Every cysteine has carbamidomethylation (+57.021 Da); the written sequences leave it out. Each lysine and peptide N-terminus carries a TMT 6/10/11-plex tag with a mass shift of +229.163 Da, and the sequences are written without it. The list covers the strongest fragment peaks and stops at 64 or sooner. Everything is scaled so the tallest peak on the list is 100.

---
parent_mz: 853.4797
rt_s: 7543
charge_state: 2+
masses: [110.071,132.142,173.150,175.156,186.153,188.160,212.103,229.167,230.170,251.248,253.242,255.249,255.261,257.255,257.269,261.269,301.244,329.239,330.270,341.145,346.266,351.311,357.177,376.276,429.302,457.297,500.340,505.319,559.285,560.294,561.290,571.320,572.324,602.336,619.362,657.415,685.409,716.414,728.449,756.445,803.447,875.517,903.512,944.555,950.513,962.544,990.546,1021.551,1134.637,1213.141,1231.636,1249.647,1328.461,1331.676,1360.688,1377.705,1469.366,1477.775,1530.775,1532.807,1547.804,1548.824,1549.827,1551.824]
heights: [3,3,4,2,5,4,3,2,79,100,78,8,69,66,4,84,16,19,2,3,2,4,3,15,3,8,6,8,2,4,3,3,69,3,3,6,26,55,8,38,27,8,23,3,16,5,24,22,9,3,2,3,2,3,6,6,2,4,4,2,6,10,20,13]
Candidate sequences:
  VQDLAFSPNEK, 0.99
Mods: only the fixed ones
Molecular formula: C71[13C]8H126N16[15N]2O23
Calculated mass: 1704.9452 Da
Precursor mass error: -0.2 ppm
Share of listed intensity explained: 48%
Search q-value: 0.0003
Precursor neutral mass: 1704.945 Da
Fragment annotation:
whole tag: 230.170
a1: 301.244
b1: 329.239
int. PNE: 341.145
int. QDL: 357.177
y1: 376.276
a2: 429.302
b2: 457.297
y2: 505.319
b3: 572.324
y3-NH3: 602.336
y3: 619.362
a4: 657.415
b4: 685.409
y4: 716.414
a5: 728.449
b5: 756.445
y5: 803.447
a6: 875.517
b6: 903.512
y6: 950.513
a7: 962.544
b7: 990.546
y7: 1021.551
y8: 1134.637
y10-NH3: 1360.688

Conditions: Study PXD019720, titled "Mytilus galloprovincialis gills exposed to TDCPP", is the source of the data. The biological material was derived from Mytilus galloprovincialis. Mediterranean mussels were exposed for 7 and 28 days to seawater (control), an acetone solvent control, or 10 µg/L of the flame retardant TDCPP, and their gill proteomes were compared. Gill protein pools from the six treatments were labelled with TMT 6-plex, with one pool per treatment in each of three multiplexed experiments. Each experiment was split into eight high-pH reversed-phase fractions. Recorded for this sample: run type: fraction series; material: gills; mixed conditions: control, solvent control (acetone) and TDCPP 10 µg/L at 7 and 28 days; extract: high pH reversed-phase peptide fraction; fraction: fraction 4. Enzyme used for proteolysis: trypsin. What were the spectra measured on? LTQ Orbitrap Elite.